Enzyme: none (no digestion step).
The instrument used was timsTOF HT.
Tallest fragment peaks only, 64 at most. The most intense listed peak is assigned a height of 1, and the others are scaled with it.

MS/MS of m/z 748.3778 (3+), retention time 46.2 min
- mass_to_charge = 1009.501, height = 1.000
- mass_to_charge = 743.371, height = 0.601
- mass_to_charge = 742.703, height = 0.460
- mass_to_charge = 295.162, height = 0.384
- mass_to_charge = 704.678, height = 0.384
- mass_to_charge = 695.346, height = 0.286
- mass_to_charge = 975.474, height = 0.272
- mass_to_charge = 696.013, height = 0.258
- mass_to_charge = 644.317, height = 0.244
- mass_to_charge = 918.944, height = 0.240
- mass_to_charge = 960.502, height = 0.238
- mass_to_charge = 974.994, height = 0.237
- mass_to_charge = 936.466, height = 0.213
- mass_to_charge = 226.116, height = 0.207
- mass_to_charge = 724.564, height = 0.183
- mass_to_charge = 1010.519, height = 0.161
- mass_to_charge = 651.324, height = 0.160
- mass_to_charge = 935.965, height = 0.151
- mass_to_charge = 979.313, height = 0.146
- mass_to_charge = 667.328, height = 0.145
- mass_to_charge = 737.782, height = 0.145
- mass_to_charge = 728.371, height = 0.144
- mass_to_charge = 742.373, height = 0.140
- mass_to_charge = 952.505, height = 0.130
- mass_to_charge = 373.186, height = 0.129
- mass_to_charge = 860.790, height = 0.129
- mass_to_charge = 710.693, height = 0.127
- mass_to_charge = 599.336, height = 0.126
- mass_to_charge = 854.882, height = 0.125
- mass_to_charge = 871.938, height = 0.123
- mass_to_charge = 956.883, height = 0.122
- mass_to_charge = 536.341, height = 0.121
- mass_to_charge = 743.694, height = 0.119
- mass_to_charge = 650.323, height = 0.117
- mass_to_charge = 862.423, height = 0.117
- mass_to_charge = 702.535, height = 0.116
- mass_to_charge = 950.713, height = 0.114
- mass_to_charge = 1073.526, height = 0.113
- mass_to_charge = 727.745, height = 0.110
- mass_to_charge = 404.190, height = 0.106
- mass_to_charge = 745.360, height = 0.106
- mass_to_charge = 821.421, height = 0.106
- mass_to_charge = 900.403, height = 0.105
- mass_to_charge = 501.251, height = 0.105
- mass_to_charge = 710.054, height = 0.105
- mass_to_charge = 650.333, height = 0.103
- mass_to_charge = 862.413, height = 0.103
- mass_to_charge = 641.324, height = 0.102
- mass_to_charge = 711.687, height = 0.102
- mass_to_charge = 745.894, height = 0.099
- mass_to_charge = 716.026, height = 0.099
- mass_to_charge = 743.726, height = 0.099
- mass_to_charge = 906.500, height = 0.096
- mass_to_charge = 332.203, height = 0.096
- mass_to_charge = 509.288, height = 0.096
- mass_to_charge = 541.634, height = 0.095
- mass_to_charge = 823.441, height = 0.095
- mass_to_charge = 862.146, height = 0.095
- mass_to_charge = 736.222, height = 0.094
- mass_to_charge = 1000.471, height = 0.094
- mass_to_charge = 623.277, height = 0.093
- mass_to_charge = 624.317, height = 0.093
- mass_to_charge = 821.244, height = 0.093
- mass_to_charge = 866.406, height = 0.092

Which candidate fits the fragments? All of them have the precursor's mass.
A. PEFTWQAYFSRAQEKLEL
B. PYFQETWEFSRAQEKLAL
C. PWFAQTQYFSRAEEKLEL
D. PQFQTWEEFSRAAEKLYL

It's D: PQFQTWEEFSRAAEKLYL.

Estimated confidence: near certain
Assignments: b2+ 226.116, y2+ 295.162, b3+ 373.186, internal-QFQ 404.190, b4+ 501.251, y4+ 536.341, y10++ 599.336, y15+++ 624.317, y17+++ 716.026, y12++ 728.371, precursor-H2O+++ 742.373, precursor-NH3+++ 742.703, b12-H2O++ 745.360, y13++ 821.421, y14++ 871.938, b7-NH3+ 900.403, y15++ 935.965, y15++ 13C 936.466, b16++ 974.994, y16++ 1009.501, y17++ 1073.526